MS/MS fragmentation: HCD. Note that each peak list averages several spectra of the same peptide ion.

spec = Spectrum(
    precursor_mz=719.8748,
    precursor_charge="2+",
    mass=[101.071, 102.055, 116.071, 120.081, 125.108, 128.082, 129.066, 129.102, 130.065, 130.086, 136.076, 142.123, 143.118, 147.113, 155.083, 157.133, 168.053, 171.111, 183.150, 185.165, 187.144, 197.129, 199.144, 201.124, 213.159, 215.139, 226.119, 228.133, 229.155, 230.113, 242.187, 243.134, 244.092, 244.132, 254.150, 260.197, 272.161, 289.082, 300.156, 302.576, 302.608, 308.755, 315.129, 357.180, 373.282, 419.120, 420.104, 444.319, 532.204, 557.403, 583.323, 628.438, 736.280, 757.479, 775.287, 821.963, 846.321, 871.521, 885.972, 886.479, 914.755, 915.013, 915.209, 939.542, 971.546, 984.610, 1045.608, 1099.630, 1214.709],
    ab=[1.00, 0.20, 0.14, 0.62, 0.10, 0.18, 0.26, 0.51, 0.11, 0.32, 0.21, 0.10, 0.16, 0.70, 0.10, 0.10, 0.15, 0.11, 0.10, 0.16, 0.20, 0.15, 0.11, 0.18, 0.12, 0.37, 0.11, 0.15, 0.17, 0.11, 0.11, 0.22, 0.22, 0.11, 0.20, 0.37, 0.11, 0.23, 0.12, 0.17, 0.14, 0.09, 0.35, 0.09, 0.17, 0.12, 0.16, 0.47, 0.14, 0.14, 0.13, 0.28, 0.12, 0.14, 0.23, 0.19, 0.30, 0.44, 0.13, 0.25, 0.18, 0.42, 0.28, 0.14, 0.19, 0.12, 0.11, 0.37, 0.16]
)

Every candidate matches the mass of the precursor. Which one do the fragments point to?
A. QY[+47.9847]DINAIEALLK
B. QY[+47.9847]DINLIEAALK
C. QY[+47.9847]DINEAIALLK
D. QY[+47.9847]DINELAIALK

C
Per candidate, the matched b and y ions number 8 for A, 6 for B, 10 for C and 8 for D.

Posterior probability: 99%
Peak annotations: {"a1+": 101.07, "immonium E": 102.06, "y1-H2O+": 129.10, "y1-NH3+": 130.09, "immonium Y": 136.08, "y1+": 147.11, "y2-H2O+": 242.19, "y2+": 260.20, "int NEA": 315.13, "int INE": 357.18, "y3+": 373.28, "y4+": 444.32, "y5+": 557.40, "y6+": 628.44, "y7+": 757.48, "y8+": 871.52, "y9+": 984.61, "y10+": 1099.63}